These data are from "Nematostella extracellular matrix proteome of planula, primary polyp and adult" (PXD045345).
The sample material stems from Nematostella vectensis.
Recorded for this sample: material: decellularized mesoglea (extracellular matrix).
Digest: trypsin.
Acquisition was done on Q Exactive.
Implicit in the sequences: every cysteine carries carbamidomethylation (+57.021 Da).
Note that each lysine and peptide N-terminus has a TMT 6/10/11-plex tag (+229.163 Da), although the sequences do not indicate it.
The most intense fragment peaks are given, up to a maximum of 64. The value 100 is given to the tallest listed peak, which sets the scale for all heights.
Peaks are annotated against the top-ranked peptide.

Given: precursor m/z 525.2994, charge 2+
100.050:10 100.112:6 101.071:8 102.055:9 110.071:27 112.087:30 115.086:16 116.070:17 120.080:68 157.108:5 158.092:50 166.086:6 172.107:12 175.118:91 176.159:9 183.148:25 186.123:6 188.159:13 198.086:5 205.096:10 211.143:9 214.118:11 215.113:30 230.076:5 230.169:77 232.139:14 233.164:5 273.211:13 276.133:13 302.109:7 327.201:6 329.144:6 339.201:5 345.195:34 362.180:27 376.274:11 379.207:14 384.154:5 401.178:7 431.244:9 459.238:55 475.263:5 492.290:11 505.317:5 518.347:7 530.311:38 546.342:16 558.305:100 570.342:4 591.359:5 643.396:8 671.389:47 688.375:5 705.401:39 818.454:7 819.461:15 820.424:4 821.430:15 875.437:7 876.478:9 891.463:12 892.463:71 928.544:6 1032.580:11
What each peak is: 558.305 b3 | 175.118 y1 | 230.169 intact tag | 120.080 Imm-F | 459.238 b2 | 158.092 y1-NH3 | 671.389 b4 | 705.401 y6 | 530.311 a3 | 345.195 b1 | 112.087 Imm-R-NH3 | 215.113 y2-NH3 | 362.180 y3-NH3 | 379.207 y3 | 232.139 y2 | 214.118 internal NV | 492.290 y4 | 205.096 internal FG | 431.244 a2 | 643.396 a4 | 818.454 b5 | 327.201 internal NVI | 186.123 internal NV-CO | 591.359 y5 | 157.108 y1-H2O | 688.375 y6-NH3 | 475.263 y4-NH3
Best candidate: DNVIFGR (confident)
Monoisotopic mass: 1048.5868 Da; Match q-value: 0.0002; Order not shown by the fragments: none